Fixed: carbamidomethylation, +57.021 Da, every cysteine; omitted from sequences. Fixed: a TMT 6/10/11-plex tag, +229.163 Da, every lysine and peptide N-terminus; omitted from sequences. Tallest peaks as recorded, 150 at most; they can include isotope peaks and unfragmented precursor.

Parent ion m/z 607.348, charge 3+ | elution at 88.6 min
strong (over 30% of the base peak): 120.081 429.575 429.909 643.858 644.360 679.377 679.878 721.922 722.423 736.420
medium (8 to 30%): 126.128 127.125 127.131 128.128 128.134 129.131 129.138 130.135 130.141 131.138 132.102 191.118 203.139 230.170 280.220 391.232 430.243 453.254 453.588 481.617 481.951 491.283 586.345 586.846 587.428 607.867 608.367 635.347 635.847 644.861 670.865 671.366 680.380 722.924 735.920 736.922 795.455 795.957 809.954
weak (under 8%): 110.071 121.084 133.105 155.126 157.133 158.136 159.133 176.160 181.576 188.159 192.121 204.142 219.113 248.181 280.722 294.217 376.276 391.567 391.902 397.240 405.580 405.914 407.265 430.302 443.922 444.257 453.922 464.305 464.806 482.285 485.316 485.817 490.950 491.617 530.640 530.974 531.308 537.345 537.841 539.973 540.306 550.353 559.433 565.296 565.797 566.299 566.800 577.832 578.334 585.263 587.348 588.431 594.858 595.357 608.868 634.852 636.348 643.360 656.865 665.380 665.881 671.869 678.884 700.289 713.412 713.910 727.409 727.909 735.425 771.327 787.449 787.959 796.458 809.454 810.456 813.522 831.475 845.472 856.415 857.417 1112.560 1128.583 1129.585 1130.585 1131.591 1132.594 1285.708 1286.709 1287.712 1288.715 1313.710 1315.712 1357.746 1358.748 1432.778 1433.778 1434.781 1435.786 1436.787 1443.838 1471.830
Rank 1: KPERSDDALFAL (prob. 0.99)
Modifications: only the fixed ones
Species: Mus musculus
Measured neutral mass: 1819.022 Da
Peaks accounted for: 120.08: imm(F); 121.08: imm(F) 13C; 126.13: reporter; 127.13: reporter; 127.13: reporter; 128.13: reporter; 128.13: reporter; 129.13: reporter; 129.14: reporter; 130.14: reporter; 130.14: reporter; 131.14: reporter; 132.10: y1; 133.11: y1 13C; 203.14: y2; 204.14: y2 13C; 230.17: whole tag; 294.22: b1^2; 407.27: b3^2; 485.32: b4^2; 485.82: b4^2 13C; 559.43: a1; 577.83: b6-NH3^2; 578.33: b6-NH3^2 13C; 585.26: int. PERSD; 586.35: b6^2; 586.85: b6^2 13C; 587.35: b6^2 13C2; 587.43: b1; 588.43: b1 13C; 634.85: b7-H2O^2; 635.35: b7-NH3^2; 635.85: b7-NH3^2 13C; 636.35: b7-NH3^2 13C2; 643.86: b7^2; 644.36: b7^2 13C; 644.86: b7^2 13C2; 670.87: b8-NH3^2; 671.37: b8-NH3^2 13C; 671.87: b8-NH3^2 13C2; 679.38: b8^2; 679.88: b8^2 13C; 680.38: b8^2 13C2; 700.29: int. PERSDD; 727.41: b9-NH3^2; 727.91: b9-NH3^2 13C; 735.92: b9^2; 736.42: b9^2 13C; 736.92: b9^2 13C2; 809.45: b10^2; 813.52: b3; 1286.71: b7; 1287.71: b7 13C; 1288.72: b7 13C2; 1357.75: b8; 1358.75: b8 13C

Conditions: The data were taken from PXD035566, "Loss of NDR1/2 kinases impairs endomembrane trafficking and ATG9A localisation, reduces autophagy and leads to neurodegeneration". Taxonomy: Mus musculus. Recorded for this sample: strain: C57BL/6J background; material: hippocampus; time: postnatal day 20; extract: total proteome (phospho-enrichment flow-through), high-pH reversed-phase fraction; tmt mix: 5 control and 5 Ndr1/2 double knockout hippocampi; fraction: high-pH fraction 4. Digestion was done with trypsin. The measurements used Orbitrap Eclipse as the mass spectrometer and HCD for fragmentation.